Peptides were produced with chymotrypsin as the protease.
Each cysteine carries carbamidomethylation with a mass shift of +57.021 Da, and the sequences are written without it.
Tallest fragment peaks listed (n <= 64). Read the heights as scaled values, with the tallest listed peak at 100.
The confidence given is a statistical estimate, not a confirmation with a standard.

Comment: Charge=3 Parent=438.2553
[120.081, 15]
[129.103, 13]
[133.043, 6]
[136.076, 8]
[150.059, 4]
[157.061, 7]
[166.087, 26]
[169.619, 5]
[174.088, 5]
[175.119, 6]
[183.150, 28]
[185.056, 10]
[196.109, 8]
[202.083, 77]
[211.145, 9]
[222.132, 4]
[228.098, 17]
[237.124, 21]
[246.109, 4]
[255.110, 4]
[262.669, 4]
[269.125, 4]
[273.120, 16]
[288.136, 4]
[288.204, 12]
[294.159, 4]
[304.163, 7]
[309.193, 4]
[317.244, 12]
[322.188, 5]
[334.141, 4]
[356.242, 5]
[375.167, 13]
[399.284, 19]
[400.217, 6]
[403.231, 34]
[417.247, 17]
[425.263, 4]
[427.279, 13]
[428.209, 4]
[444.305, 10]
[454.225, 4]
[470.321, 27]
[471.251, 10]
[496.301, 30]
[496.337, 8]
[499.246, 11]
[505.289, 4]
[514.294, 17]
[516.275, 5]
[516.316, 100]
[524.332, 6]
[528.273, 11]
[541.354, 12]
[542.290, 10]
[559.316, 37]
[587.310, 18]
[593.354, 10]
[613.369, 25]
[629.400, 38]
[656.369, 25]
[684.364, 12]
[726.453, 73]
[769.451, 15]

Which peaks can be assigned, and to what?
288.204 -> y(2) | 417.247 -> y(3) | 516.316 -> y(4) | 629.400 -> y(5) | 726.453 -> y(6) | 356.242 -> b(3) | 427.279 -> b(4) | 587.310 -> b(5) | 294.159 -> b(5)++ | 684.364 -> b(6) | 400.217 -> y(3)-NH3 | 169.619 -> b(3)-H2O++ | 399.284 -> a(4) | 559.316 -> a(5) | 656.369 -> a(6) | 133.043 -> imm(C(cam))

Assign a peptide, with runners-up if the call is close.
RKAACPIVERL, 0.99